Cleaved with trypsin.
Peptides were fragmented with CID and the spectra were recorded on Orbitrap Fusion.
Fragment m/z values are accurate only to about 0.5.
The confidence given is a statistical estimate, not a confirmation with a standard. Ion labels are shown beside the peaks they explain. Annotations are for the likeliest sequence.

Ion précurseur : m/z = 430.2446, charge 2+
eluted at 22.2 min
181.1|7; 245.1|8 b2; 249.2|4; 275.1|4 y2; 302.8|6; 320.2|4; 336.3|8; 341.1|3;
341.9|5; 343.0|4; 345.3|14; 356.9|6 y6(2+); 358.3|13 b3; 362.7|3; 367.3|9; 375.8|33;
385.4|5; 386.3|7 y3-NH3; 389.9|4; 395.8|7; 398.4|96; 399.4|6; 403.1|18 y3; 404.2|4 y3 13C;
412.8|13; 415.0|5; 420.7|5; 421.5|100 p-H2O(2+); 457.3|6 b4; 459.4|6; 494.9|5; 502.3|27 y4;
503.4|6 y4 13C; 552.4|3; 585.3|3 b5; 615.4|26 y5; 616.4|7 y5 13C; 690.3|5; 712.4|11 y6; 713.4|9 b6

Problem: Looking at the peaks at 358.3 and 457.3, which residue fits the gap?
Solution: A gap of 99.0 fits valine (V), residue mass 99.1.

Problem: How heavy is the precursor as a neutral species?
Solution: The expression (m/z − 1.00728) × 2 evaluates to 858.475 Da.

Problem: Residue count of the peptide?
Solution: 7 residues.

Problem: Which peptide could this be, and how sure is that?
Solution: M(+15.99)PLVQQK, probability 99%

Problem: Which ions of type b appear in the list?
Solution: b2, b3, b4, b5 and b6.

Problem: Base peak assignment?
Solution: m/z 421.5: p-H2O(2+), the whole peptide after loss of water.

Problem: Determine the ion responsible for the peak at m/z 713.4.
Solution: The peak at m/z 713.4 is b6: the first 6 residues (MPLVQQ), charge 1+.

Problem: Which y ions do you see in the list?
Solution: y2, y3, y4, y5 and y6.